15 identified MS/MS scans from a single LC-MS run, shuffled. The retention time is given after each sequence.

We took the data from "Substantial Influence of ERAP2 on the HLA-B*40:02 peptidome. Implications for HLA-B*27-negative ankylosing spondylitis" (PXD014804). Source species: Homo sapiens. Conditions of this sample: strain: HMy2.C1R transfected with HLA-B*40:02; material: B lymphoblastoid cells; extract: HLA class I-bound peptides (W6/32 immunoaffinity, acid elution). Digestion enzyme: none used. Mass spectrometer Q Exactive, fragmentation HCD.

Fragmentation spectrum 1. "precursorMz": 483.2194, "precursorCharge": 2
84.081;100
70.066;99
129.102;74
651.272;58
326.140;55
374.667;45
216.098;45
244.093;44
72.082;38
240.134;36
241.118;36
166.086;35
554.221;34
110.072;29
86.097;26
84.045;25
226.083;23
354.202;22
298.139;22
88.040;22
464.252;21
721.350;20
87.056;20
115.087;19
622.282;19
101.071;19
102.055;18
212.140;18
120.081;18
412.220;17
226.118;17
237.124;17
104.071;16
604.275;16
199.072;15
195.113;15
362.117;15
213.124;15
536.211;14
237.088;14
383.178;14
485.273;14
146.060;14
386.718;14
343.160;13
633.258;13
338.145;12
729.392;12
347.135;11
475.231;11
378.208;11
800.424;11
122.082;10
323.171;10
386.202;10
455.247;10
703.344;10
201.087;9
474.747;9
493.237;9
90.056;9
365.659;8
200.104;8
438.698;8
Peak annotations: 90.056 y1 +A; 412.220 y4 +PPQ; 383.178 y7++ +HSE; 201.087 b2 +AE; 338.145 b3 +H; 554.221 b5 +SE; 651.272 b6 +P; 326.140 b6++; 374.667 b7++ +P; 438.698 b8++ +Q; 200.104 y2-H2O; 298.139 y3-NH3; 536.211 b5-H2O; 633.258 b6-H2O; 365.659 b7-H2O++; 323.171 int PPQ; 70.066 imm P; 84.045 imm E-H2O; 101.071 imm Q; 102.055 imm E; 110.072 imm H
Likeliest peptide: AEHSEPPQA (99%)
Eluted at 18.3 min

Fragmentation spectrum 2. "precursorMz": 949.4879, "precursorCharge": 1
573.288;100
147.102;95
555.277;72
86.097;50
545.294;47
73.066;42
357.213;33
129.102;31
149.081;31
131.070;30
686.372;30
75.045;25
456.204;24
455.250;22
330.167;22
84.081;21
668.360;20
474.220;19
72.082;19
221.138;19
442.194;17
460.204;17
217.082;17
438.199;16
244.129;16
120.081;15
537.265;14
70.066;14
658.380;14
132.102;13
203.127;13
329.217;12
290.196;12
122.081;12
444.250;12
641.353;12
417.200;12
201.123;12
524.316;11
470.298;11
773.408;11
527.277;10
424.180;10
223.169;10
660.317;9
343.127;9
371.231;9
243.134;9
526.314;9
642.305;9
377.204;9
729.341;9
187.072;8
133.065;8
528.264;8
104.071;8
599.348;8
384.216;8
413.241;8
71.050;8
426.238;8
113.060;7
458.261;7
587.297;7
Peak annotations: 377.204 y4; 217.082 b2 +SE; 330.167 b3 +L; 417.200 b4 +S; 474.220 b5 +G; 573.288 b6 +V; 686.372 b7 +I; 773.408 b8 +S; 458.261 y5-H2O; 555.277 b6-H2O; 668.360 b7-H2O; 545.294 a6; 658.380 a7; 244.129 int SGV; 357.213 int LSGV; 72.082 imm V; 86.097 imm L/I
Likeliest peptide: SELSGVISSA (99%)
Eluted at 67.1 min

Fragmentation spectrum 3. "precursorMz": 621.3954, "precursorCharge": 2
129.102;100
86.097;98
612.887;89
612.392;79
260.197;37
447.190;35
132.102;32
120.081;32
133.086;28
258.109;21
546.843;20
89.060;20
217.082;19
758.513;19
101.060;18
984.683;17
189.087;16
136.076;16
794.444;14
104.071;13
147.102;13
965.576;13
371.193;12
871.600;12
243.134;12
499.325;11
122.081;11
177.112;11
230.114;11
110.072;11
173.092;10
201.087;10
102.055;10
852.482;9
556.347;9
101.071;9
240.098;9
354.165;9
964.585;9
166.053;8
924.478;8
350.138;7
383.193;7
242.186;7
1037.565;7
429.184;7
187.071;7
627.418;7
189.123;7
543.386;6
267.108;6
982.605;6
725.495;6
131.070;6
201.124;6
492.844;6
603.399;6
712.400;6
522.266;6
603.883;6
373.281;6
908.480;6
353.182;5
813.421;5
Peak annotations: 132.102 y1 +L; 260.197 y2 +K; 373.281 y3 +I; 543.386 y5 +GL; 758.513 y7 +SK; 871.600 y8 +L; 984.683 y9 +L; 492.844 y9++; 258.109 b2 +QE; 371.193 b3 +L; 242.186 y2-H2O; 240.098 b2-H2O; 353.182 b3-H2O; 354.165 b3-NH3; 852.482 b8-NH3; 964.585 b9-H2O; 965.576 b9-NH3; 546.843 b10-H2O++; 101.071 a1; 230.114 a2; 612.392 p-H2O++; 612.887 p-NH3++; 201.124 int LS; 243.134 int EL; 86.097 imm L/I; 102.055 imm E
Likeliest peptide: QELLSKGLIKL (99%)
Eluted at 75.6 min

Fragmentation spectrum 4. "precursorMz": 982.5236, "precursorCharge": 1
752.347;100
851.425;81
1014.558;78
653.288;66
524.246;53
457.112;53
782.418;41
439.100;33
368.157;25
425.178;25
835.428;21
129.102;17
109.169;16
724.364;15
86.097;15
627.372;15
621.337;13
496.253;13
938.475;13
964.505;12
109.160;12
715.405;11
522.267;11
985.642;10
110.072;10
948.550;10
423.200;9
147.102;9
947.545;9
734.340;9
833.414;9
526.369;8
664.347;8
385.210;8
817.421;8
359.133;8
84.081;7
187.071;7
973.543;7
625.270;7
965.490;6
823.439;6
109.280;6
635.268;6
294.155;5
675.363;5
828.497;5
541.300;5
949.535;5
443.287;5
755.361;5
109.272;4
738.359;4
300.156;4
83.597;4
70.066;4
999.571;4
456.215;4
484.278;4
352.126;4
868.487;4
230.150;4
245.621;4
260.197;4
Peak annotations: 368.157 b3 +TEH; 425.178 b4 +G; 524.246 b5 +V; 653.288 b6 +E; 851.425 b8 +VV; 734.340 b7-H2O; 833.414 b8-H2O; 496.253 a5; 964.505 p-H2O; 965.490 p-NH3; 294.155 int HGV; 385.210 int GVEV; 423.200 int EHGV; 86.097 imm L/I; 110.072 imm H
Likeliest peptide: TEHGVEVVL (99%)
Eluted at 60.2 min

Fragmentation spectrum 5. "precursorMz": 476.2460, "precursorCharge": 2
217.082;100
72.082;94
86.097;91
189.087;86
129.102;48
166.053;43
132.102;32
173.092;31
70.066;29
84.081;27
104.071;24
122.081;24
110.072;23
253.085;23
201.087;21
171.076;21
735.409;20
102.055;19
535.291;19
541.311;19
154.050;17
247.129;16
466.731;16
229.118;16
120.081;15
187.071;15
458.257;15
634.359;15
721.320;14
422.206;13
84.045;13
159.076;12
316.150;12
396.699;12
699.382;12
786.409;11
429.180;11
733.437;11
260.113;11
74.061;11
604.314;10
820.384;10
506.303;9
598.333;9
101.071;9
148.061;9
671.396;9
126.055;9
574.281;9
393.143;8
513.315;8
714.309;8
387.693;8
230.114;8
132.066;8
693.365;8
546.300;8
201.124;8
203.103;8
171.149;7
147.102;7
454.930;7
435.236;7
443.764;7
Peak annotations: 132.102 y1 +L; 506.303 y4 +KM[Oxidation]V; 634.359 y5 +Q; 735.409 y6 +T; 217.082 b2 +SE; 574.281 b5 +TQK; 721.320 b6 +M[Oxidation]; 820.384 b7 +V; 189.087 a2; 72.082 imm V; 74.061 imm T; 84.045 imm E-H2O; 84.081 imm K-NH3; 86.097 imm L/I; 101.071 imm Q; 102.055 imm E
Likeliest peptide: SETQKM[Oxidation]VL (99%)
Probably co-isolated: RDLGVGTSM[Oxidation] (2+, m/z 476.23): 166.053 y1; 253.085 y2; 541.311 b5; 598.333 b6; 699.382 b7; 786.409 b8
Eluted at 30.5 min

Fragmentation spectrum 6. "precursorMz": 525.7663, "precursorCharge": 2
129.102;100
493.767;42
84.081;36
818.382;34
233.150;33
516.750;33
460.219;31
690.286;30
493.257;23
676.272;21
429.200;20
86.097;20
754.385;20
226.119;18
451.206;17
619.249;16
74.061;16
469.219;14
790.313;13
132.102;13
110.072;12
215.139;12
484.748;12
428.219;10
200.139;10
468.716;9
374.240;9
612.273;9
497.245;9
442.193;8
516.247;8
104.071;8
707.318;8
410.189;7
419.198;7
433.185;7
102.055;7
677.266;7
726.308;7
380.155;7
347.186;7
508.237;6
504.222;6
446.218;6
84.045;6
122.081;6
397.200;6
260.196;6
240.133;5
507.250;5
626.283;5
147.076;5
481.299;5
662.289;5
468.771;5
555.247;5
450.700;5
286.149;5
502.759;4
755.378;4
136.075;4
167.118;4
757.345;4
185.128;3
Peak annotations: 132.102 y1 +L; 233.150 y2 +T; 286.149 b2 +RE; 433.185 b3 +M[Oxidation]; 619.249 b5 +GE; 690.286 b6 +A; 818.382 b7 +K; 460.219 b8++ +T; 215.139 y2-H2O; 555.247 b5-CH4SO; 754.385 b7-CH4SO; 662.289 a6; 493.767 p-CH4SO++; 74.061 imm T; 84.045 imm E-H2O; 84.081 imm K-NH3; 86.097 imm L/I; 102.055 imm E
Likeliest peptide: REM[Oxidation]GEAKTL (99%)
Probably co-isolated: REM[Oxidation]AGDNKL (2+, m/z 525.26): 260.196 y2; 374.240 y3; 504.222 b4; 676.272 b6; 790.313 b7
Eluted at 18.3 min

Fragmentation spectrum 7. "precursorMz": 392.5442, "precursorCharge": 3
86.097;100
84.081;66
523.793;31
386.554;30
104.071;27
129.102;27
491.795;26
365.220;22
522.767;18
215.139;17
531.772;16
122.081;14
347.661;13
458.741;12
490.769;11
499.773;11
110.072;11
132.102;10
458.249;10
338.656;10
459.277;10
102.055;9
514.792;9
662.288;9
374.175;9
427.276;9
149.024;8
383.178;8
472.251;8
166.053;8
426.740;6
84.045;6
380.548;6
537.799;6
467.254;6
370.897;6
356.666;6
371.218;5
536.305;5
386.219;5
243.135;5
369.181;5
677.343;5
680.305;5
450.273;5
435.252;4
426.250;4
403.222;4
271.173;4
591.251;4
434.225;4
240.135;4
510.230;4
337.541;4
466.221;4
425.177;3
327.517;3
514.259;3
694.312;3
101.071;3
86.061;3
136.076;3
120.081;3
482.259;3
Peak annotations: 132.102 y1 +L; 677.343 y5; 403.222 y6++ +K; 467.254 y7++ +Q; 531.772 y8++ +E; 243.135 b2 +LE; 522.767 b8++; 435.252 y7-CH4SO++; 458.741 y7-NH3++; 499.773 y8-CH4SO++; 482.259 b4-NH3; 514.259 b8-NH3++; 215.139 a2; 84.045 imm E-H2O; 84.081 imm K-NH3; 86.097 imm L/I; 101.071 imm Q; 102.055 imm E
Likeliest peptide: LEQKNRQM[Oxidation]L (99%)
Eluted at 21.6 min

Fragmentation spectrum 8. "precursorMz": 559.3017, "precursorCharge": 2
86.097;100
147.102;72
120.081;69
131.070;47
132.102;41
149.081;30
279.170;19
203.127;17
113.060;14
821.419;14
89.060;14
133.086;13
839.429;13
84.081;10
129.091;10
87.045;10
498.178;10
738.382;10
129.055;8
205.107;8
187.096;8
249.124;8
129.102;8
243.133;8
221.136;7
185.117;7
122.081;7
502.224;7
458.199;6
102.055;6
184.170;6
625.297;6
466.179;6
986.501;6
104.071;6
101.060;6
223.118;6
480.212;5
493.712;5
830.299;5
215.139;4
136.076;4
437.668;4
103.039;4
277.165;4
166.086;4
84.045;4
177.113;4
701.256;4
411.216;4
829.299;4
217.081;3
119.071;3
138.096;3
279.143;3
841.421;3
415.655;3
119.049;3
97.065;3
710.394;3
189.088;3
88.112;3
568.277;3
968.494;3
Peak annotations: 132.102 y1 +I; 279.170 y2 +F; 568.277 b4; 625.297 b5 +G; 738.382 b6 +I; 839.429 b7 +T; 986.501 b8 +F; 821.419 b7-H2O; 411.216 b7-H2O++; 968.494 b8-H2O; 84.045 imm E-H2O; 84.081 imm K-NH3; 86.097 imm L/I; 102.055 imm E; 120.081 imm F; 136.076 imm Y
Likeliest peptide: KEYFGITFI (99%)
Eluted at 99.7 min

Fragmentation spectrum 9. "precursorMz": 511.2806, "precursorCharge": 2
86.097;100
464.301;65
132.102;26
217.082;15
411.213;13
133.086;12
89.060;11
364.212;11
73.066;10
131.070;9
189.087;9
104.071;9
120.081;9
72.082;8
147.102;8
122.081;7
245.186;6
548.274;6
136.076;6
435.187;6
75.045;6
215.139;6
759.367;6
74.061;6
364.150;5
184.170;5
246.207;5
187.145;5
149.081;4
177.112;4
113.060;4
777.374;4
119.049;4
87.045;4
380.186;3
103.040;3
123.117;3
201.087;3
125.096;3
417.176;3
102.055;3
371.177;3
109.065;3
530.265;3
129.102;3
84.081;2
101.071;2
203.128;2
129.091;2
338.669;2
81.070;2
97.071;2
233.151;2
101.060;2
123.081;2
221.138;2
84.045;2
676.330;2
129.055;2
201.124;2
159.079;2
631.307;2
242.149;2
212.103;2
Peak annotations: 132.102 y1 +L; 245.186 y2 +L; 217.082 b2 +SE; 364.150 b3 +F; 435.187 b4 +A; 548.274 b5 +L; 676.330 b6 +Q; 777.374 b7 +T; 417.176 b4-H2O; 530.265 b5-H2O; 759.367 b7-H2O; 189.087 a2; 187.145 int TL-CO; 215.139 int TL; 242.149 int LQ; 74.061 imm T; 84.045 imm E-H2O; 86.097 imm L/I; 101.071 imm Q; 102.055 imm E; 120.081 imm F
Likeliest peptide: SEFALQTLL (99%)
Eluted at 106.9 min

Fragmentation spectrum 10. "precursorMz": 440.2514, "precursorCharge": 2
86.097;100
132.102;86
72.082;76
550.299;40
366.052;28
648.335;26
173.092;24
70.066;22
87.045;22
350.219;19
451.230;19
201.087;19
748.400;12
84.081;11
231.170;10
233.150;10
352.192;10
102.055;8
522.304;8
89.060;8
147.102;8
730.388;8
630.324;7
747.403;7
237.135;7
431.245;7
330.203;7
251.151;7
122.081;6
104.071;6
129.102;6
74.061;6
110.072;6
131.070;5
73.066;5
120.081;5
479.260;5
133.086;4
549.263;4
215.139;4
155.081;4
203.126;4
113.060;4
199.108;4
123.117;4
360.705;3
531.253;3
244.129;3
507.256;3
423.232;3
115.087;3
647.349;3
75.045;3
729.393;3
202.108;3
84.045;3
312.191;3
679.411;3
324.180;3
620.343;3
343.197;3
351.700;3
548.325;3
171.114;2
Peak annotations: 132.102 y1 +L; 233.150 y2 +T; 330.203 y3 +P; 679.411 y6 +IHV; 201.087 b2 +AE; 451.230 b4 +IH; 550.299 b5 +V; 647.349 b6 +P; 324.180 b6++; 748.400 b7 +T; 215.139 y2-H2O; 312.191 y3-H2O; 548.325 y5-H2O; 730.388 b7-H2O; 173.092 a2; 423.232 a4; 522.304 a5; 431.245 p-H2O++; 171.114 int PT-CO; 199.108 int PT; 237.135 int HV; 251.151 int IH; 350.219 int IHV; 479.260 int EIHV; 70.066 imm P; 72.082 imm V; 74.061 imm T; 84.045 imm E-H2O; 86.097 imm L/I; 102.055 imm E; 110.072 imm H
Likeliest peptide: AEIHVPTL (99%)
Eluted at 71.8 min

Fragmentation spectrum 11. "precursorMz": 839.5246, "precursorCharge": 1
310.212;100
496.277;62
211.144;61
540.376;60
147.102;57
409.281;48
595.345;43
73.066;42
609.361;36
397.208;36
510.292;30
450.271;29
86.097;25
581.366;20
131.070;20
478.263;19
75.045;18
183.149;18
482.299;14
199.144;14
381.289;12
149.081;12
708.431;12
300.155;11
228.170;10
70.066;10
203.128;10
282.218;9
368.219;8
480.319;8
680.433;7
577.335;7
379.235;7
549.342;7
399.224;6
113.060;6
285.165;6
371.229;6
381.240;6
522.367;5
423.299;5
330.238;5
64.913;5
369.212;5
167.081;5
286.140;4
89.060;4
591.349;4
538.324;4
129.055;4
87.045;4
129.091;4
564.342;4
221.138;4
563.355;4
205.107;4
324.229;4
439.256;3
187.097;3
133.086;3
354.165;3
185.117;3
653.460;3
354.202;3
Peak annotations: 330.238 y3 +VVL; 540.376 y5 +PL; 653.460 y6 +I; 300.155 b3 +ADI; 397.208 b4 +P; 510.292 b5 +L; 609.361 b6 +V; 708.431 b7 +V; 591.349 b6-H2O; 369.212 a4; 482.299 a5; 581.366 a6; 680.433 a7; 310.212 int PLV; 324.229 int IPL; 409.281 int PLVV; 423.299 int IPLV; 439.256 int DIPL; 70.066 imm P; 86.097 imm L/I
Likeliest peptide: ADIPLVVL (99%)
Eluted at 101.8 min

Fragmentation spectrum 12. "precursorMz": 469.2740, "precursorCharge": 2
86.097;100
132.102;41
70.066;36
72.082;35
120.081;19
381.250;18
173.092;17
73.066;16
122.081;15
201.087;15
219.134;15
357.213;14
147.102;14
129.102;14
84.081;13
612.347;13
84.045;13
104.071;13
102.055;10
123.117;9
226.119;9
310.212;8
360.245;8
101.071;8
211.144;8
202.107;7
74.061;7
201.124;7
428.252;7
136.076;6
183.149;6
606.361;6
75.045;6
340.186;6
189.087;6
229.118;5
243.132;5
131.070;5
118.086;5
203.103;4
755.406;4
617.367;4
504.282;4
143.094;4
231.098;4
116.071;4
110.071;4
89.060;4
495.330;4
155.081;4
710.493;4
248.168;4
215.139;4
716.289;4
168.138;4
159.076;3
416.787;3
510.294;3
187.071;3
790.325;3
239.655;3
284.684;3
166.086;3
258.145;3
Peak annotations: 132.102 y1 +L; 357.213 y3 +PQ; 428.252 y4 +A; 201.087 b2 +AE; 510.294 b5 +PLV; 243.132 y2-NH3; 340.186 y3-NH3; 173.092 a2; 183.149 int PL-CO; 211.144 int PL; 226.119 int PQ; 310.212 int PLV; 381.250 int PLVA; 606.361 int PLVAPQ; 70.066 imm P; 72.082 imm V; 84.045 imm E-H2O; 86.097 imm L/I; 101.071 imm Q; 102.055 imm E
Likeliest peptide: AEPLVAPQL (95%)
Eluted at 76.1 min

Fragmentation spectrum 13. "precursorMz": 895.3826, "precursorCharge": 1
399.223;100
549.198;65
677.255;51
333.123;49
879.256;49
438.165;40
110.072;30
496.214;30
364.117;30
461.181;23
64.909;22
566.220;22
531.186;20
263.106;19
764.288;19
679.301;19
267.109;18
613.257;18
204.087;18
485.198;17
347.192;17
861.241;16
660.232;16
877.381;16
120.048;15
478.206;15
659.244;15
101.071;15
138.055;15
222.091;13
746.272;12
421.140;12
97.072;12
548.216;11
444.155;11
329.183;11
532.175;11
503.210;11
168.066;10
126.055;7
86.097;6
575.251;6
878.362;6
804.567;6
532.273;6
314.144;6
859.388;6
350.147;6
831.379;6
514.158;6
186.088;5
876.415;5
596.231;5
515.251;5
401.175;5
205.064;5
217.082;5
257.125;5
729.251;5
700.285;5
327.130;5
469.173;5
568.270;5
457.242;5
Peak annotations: 347.192 y3 +QSL; 532.273 y5 +GQ; 217.082 b2 +SE; 364.117 b3 +M[Oxidation]; 421.140 b4 +G; 549.198 b5 +Q; 677.255 b6 +Q; 764.288 b7 +S; 329.183 y3-H2O; 457.242 y4-H2O; 515.251 y5-NH3; 485.198 b5-CH4SO; 531.186 b5-H2O; 532.175 b5-NH3; 613.257 b6-CH4SO; 659.244 b6-H2O; 660.232 b6-NH3; 700.285 b7-CH4SO; 746.272 b7-H2O; 831.379 p-CH4SO; 877.381 p-H2O; 878.362 p-NH3; 314.144 int GQQ; 333.123 int M[Oxidation]GQ; 401.175 int GQQS; 461.181 int M[Oxidation]GQQ; 86.097 imm L/I; 101.071 imm Q
Likeliest peptide: SEM[Oxidation]GQQSL (99%)
Eluted at 29.3 min

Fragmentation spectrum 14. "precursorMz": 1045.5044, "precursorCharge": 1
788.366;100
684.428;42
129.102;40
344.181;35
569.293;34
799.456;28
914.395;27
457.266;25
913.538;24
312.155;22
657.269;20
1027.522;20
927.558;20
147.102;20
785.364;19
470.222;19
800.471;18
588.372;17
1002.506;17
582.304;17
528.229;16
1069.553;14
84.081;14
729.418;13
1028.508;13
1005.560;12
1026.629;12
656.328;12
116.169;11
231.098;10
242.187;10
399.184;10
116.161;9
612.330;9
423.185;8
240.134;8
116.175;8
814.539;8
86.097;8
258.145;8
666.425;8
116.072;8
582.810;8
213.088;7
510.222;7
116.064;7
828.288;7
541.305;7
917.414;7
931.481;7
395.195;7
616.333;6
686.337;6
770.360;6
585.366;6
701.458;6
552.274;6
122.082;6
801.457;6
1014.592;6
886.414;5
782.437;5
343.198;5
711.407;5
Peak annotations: 788.366 y7; 917.414 y8 +E; 258.145 b2 +KE; 470.222 b4 +PD; 569.293 b5 +V; 656.328 b6 +S; 785.364 b7 +E; 914.395 b8 +E; 770.360 y7-H2O; 552.274 b5-NH3; 886.414 a8; 312.155 int PDV; 399.184 int PDVS; 528.229 int PDVSE; 657.269 int PDVSEE; 84.081 imm K-NH3; 86.097 imm L/I
Likeliest peptide: KEPDVSEEL (99%)
Eluted at 49.0 min

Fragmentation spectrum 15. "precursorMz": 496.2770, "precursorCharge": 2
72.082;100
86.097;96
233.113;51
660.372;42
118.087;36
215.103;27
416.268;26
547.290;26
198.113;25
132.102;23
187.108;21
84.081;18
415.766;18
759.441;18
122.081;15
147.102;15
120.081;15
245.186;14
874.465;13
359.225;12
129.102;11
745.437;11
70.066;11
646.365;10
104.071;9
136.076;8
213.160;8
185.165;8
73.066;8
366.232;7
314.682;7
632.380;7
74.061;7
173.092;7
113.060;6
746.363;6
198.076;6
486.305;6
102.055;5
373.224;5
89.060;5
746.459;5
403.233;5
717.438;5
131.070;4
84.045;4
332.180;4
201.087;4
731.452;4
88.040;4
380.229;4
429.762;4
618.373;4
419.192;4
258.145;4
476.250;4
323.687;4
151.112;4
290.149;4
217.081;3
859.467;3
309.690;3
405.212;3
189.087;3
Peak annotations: 118.087 y1 +V; 233.113 y2 +D; 332.180 y3 +V; 258.145 b2 +KE; 405.212 b3 +F; 476.250 b4 +A; 547.290 b5 +A; 660.372 b6 +I; 759.441 b7 +V; 380.229 b7++; 874.465 b8 +D; 215.103 y2-H2O; 632.380 a6; 185.165 int IV-CO; 213.160 int IV; 290.149 int FAA; 403.233 int FAAI; 419.192 int EFAA; 72.082 imm V; 84.045 imm E-H2O; 84.081 imm K-NH3; 86.097 imm L/I; 88.040 imm D; 102.055 imm E; 120.081 imm F
Likeliest peptide: KEFAAIVDV (99%)
Eluted at 72.5 min